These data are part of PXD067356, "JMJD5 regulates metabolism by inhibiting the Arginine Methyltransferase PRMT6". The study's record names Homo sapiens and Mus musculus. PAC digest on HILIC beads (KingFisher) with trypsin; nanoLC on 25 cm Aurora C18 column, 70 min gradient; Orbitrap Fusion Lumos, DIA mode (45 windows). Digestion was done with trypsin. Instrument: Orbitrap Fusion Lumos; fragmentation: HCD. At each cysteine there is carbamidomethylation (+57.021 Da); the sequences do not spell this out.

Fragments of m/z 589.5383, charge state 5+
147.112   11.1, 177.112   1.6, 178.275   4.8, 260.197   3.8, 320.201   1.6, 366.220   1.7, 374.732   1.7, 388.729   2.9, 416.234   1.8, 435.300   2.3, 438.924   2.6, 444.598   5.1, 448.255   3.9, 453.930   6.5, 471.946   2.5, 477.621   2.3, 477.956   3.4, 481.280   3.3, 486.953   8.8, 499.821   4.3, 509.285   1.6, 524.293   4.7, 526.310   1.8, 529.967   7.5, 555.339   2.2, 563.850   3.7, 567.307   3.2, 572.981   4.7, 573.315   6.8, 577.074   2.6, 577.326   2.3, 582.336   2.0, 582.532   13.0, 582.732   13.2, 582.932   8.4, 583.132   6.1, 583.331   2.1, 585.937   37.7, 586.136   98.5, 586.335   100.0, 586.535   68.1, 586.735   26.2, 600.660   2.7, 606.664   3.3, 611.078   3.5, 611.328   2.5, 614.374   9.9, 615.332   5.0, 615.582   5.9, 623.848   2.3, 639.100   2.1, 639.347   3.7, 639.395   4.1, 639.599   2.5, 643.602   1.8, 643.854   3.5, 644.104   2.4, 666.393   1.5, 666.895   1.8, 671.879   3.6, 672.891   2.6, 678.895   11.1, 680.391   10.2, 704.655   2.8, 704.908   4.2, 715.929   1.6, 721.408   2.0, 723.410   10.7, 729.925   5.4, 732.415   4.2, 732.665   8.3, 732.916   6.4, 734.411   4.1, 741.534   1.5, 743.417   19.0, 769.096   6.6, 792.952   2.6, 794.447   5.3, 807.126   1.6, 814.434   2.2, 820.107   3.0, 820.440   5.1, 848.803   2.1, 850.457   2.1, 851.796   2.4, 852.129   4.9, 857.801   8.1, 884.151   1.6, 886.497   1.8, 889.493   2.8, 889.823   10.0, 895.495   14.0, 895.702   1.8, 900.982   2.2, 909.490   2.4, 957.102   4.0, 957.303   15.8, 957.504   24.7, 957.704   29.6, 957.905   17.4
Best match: QQRILHWRQLVEETQEQVRLLIK
Conf.: 99%
Mods: none; Formula: C131H219N41O36; Calculated monoisotopic mass: 2942.6566 Da; Matched intensity: 66%; Source protein: HAUS augmin-like complex subunit 5 (HAUS5, O94927); Species: Homo sapiens; Precursor neutral mass: 2942.655 Da; Stretches of unproven order: Q1-I4, W7-Q9, V18-R19
Fragment ions: {"147.112": "y1", "260.197": "y2", "741.534": "y6", "435.300": "y7(2+)", "499.821": "y8(2+)", "563.850": "y9(2+)", "614.374": "y10(2+)", "678.895": "y11(2+)", "743.417": "y12(2+)", "792.952": "y13(2+)", "723.410": "y17(3+)", "769.096": "y18(3+)", "526.310": "b4", "639.395": "b5", "320.201": "b5(2+)", "388.729": "b6(2+)", "623.848": "b9(2+)", "416.234": "b9(3+)", "680.391": "b10(2+)", "453.930": "b10(3+)", "729.925": "b11(2+)", "486.953": "b11(3+)", "794.447": "b12(2+)", "529.967": "b12(3+)", "572.981": "b13(3+)", "909.490": "b14(2+)", "606.664": "b14(3+)", "820.107": "b19(3+)", "857.801": "b20(3+)", "895.495": "b21(3+)", "555.339": "y9-NH3(2+)", "734.411": "y12-H2O(2+)", "509.285": "b4-NH3", "615.332": "b9-NH3(2+)", "671.879": "b10-NH3(2+)", "721.408": "b11-NH3(2+)", "850.457": "b13-NH3(2+)", "900.982": "b14-NH3(2+)", "585.937": "prec-H2O(5+)", "586.136": "prec-NH3(5+)", "573.315": "b13(3+) 13C", "586.335": "prec-NH3(5+) 13C", "586.535": "prec-NH3(5+) 13C2", "586.735": "prec-NH3(5+) 13C3", "820.440": "b19(3+) 13C"}